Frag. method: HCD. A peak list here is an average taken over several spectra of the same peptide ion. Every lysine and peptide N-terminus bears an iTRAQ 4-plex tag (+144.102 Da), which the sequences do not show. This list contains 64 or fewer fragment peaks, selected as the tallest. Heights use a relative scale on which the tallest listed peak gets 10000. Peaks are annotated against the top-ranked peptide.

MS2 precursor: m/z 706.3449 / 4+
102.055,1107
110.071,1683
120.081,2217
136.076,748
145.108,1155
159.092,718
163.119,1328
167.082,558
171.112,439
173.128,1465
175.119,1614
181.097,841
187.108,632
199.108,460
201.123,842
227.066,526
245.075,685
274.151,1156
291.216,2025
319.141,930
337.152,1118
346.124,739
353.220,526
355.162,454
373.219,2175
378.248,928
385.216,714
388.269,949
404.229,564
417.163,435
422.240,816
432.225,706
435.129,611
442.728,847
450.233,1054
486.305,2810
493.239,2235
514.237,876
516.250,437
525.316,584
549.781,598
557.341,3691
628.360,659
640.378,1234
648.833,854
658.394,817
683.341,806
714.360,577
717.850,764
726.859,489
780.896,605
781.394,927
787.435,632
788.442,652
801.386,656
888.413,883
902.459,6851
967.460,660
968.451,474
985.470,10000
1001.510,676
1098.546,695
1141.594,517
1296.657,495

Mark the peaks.
985.470 -> y9, 902.459 -> b7, 557.341 -> b4, 486.305 -> b3, 493.239 -> y9++, 373.219 -> b2, 110.071 -> imm(H), 175.119 -> y1, 173.128 -> int SL-CO, 640.378 -> b5-H2O, 274.151 -> b1, 145.108 -> cleaved tag, 102.055 -> imm(E), 888.413 -> y8, 514.237 -> y4, 648.833 -> y12++, 201.123 -> int SL, 181.097 -> int PT-H2O, 658.394 -> b5, 683.341 -> y13-H3PO4++, 346.124 -> int TED, 1098.546 -> y10, 245.075 -> int ED, 967.460 -> y9-H2O, 801.386 -> y7, 787.435 -> b6, 549.781 -> y10++, 714.360 -> y6, 227.066 -> int ED-H2O, 1141.594 -> b10-H2O, 1296.657 -> y12, 726.859 -> y14-H3PO4++, 968.451 -> y9-NH3, 199.108 -> int PT, 171.112 -> int VA, 417.163 -> int ATED

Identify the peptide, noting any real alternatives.
EVIATEDVASLSS(+79.97)PTLPSSSLSHDR
Assignment confidence: fairly confident, 95%

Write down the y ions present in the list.
y1, y4, y6, y7, y8, y9, y10 and y12.

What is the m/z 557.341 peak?
m/z 557.341 is assigned as b4, that is, the first 4 residues (EVIA), charge 1+.

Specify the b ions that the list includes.
b1, b2, b3, b4, b5, b6 and b7.